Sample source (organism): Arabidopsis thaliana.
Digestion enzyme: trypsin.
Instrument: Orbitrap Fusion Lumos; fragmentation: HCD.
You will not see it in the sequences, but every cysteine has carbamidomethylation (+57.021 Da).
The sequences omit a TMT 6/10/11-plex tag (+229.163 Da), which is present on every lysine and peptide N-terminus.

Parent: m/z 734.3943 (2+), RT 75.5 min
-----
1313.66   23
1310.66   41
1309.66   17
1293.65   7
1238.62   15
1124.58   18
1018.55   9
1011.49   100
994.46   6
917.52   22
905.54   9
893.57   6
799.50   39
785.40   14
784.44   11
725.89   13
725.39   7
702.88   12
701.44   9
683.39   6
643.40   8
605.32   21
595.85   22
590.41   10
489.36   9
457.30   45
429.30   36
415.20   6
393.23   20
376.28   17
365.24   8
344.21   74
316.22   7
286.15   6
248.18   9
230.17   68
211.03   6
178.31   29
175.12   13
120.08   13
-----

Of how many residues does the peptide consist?
It has 11 residues.

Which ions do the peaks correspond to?
y9 (1011.49), b1 (344.21), intact tag (230.17), b2 (457.30), a2 (429.30), y10 (1124.58), y7 (785.40), imm(F) (120.08), y1 (175.12), p-NH3^2 (725.89), b5 (784.44), b7 (1018.55), a1 (316.22), p-H2O^2 (725.39), b4 (683.39), y9-NH3 (994.46), y3-NH3 (286.15)

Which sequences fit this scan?
NIPETFSFAGR
Confidence in the match: 0.99